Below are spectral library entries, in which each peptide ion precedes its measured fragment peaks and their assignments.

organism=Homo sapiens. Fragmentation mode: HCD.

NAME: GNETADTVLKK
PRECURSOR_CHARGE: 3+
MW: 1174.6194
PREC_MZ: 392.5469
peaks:
[127.050,72]
[129.102,81] (y1-H2O)
[130.086,22] (y1-NH3)
[140.071,12]
[141.066,12]
[144.077,9] (a2)
[145.097,41] (internal-TA-CO)
[147.113,51] (y1)
[149.023,87]
[155.045,74] (b2-NH3)
[159.076,9] (internal-AD-CO)
[167.034,17]
[172.072,71] (b2)
[173.092,16] (internal-TA)
[173.129,15] (internal-TV-CO)
[185.092,18]
[187.072,21] (internal-AD)
[194.650,11] (y3(2+))
[199.072,9]
[201.123,15] (internal-TV)
[213.087,11]
[238.082,13]
[242.186,41] (internal-LK)
[256.093,12]
[257.197,11] (y2-H2O)
[266.114,11]
[270.108,9] (internal-TAD-H2O)
[275.208,44] (y2)
[282.108,51]
[284.087,25] (b3-NH3)
[288.119,13] (internal-TAD)
[294.708,40] (y5(2+))
[305.991,37]
[316.151,12] (internal-DTV)
[321.120,15]
[339.130,41]
[350.183,10]
[352.221,23] (y6(2+))
[356.188,14]
[357.141,10]
[361.862,9]
[362.190,12]
[367.125,17]
[374.864,66]
[378.734,26] (y7-H2O(2+))
[380.868,16]
[387.739,100] (y7(2+))
[388.292,98] (y3)
[438.264,68] (y8(2+))
[482.189,10]
[484.775,28]
[487.359,41] (y4)
[493.779,92] (y9-H2O(2+))
[500.201,17]
[502.785,14] (y9(2+))
[533.279,16]
[535.180,9]
[542.791,11]
[551.297,9] (y10-NH3(2+))
[588.408,73] (y5)
[636.226,18]
[685.423,13] (y6-H2O)
[703.435,72] (y6)
[774.471,44] (y7)
Reliability: very strong, 99%

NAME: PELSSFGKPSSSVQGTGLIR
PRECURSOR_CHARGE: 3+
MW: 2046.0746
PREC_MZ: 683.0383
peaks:
[110.072,4]
[120.082,21] (immonium F)
[129.104,40]
[136.077,15]
[147.114,4]
[175.120,16] (y1)
[185.093,5] (internal-PS)
[186.125,36] (internal-GK)
[199.109,53] (a2)
[214.121,4]
[223.110,5]
[227.083,5]
[227.104,100] (b2)
[239.096,4]
[272.125,5] (internal-PSS)
[333.195,7] (internal-FGK)
[340.191,26] (b3)
[350.987,5]
[352.983,15]
[354.976,4]
[363.720,5] (y7-H2O(2+))
[409.211,5] (b4-H2O)
[427.224,7] (b4)
[429.093,4]
[458.312,11] (y4)
[540.283,11]
[559.358,4] (y5)
[567.316,4]
[568.353,4]
[575.323,5]
[584.794,4]
[601.334,6] (y12(2+))
[601.838,7] (y12(2+) isotope)
[616.382,43] (y6)
[643.333,6] (b13-H2O(2+))
[658.366,12]
[660.368,5]
[665.376,4] (y13(2+))
[671.361,4]
[673.852,4]
[677.030,5] (parent-H2O(3+))
[677.701,13]
[744.443,41] (y7)
[767.434,10] (y15(2+))
[768.426,6]
[778.343,11]
[802.436,5] (y16-NH3(2+))
[810.941,7] (y16(2+))
[811.443,18]
[843.509,7] (y8)
[845.944,4] (y17-NH3(2+))
[846.440,16] (b8)
[854.464,40] (y17(2+))
[891.417,5]
[902.492,4] (y18-NH3(2+))
[911.000,54] (y18(2+))
[930.542,6] (y9)
[974.474,5]
[975.519,14] (y19(2+))
[1017.571,5] (y10)
[1018.573,6] (y10 isotope)
[1104.605,13] (y11)
[1150.654,7]
[1201.667,89] (y12)
Reliability: very strong, 99%

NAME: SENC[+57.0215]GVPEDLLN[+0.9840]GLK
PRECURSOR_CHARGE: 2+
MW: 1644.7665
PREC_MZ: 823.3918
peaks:
[120.081,7]
[129.102,3] (y1-H2O)
[130.087,2] (y1-NH3)
[136.076,4]
[143.118,2] (internal-GL-CO)
[147.113,4] (y1)
[157.097,1] (internal-GV)
[166.061,3]
[171.113,4] (internal-GL)
[175.119,3]
[189.087,2] (a2)
[201.123,2]
[217.082,8] (b2)
[247.108,2]
[257.140,2]
[275.081,8] (internal-NC[+57.0215])
[301.153,2]
[317.128,2] (internal-C[+57.0215]GV)
[331.123,4] (b3)
[332.102,10] (internal-NC[+57.0215]G)
[342.130,3] (internal-PED)
[432.244,26] (y4)
[455.219,2]
[500.266,3] (y9(2+))
[530.168,4] (b5-H2O)
[545.199,3]
[548.175,3] (b5)
[569.307,3] (y11-H2O(2+))
[571.224,2]
[602.226,3]
[619.249,4]
[630.219,3] (b6-NH3)
[664.851,3]
[683.323,9] (internal-PEDLLN[+0.9840])
[745.380,4]
[748.377,3]
[773.438,3] (y7)
[804.384,3]
[861.453,4]
[873.444,2]
[947.524,2]
[981.522,8] (y9-H2O)
[999.535,100] (y9)
[1098.589,3] (y10)
[1155.619,7] (y11)
[1227.907,3]
[1315.663,3] (y12)
Reliability: very strong, 99%